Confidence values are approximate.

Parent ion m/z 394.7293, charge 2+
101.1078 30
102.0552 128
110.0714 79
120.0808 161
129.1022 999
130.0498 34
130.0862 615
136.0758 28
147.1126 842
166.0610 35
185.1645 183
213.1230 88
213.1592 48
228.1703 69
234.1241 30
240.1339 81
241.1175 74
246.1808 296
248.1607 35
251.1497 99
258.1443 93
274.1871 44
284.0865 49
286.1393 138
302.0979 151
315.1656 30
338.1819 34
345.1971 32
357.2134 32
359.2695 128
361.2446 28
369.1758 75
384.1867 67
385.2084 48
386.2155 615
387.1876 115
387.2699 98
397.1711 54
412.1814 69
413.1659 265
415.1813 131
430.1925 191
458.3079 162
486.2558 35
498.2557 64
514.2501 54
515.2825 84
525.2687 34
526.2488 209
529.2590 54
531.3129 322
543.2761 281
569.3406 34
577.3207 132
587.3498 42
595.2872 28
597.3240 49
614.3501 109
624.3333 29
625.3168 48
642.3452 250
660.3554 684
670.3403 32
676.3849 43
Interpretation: KEGDIVK (prob. 75%); alternatively KEGDLVK (prob. 20%)
I/L variants: identical fragment masses.
Peak annotations for the leading candidate:
101.1078	a1+
102.0552	imm E
129.1022	y1-H2O+
130.0862	y1-NH3+
147.1126	y1+
185.1645	IV-CO internal
213.1592	IV internal
228.1703	y2-H2O+
240.1339	b2-H2O+
241.1175	b2-NH3+
246.1808	y2+
258.1443	b2+
284.0865	EGD-H2O internal
286.1393	GDI internal
302.0979	EGD internal
315.1656	b3+
385.2084	GDIV internal
386.2155	parent-NH3++
412.1814	b4-H2O+
413.1659	b4-NH3+
415.1813	EGDI internal
430.1925	b4+
515.2825	a5+
525.2687	b5-H2O+
526.2488	b5-NH3+
531.3129	y5+
543.2761	b5+
614.3501	a6+
624.3333	b6-H2O+
625.3168	b6-NH3+
642.3452	b6+
660.3554	y6+

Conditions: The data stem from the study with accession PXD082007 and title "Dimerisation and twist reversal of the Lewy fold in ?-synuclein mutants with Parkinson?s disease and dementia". The biological source of the sample is Homo sapiens. Sample conditions: material: brain; extract: sarkosyl-insoluble fraction; method: label-free LC-MS/MS, Q Exactive Plus. The sample was digested using trypsin. Frag. method: HCD.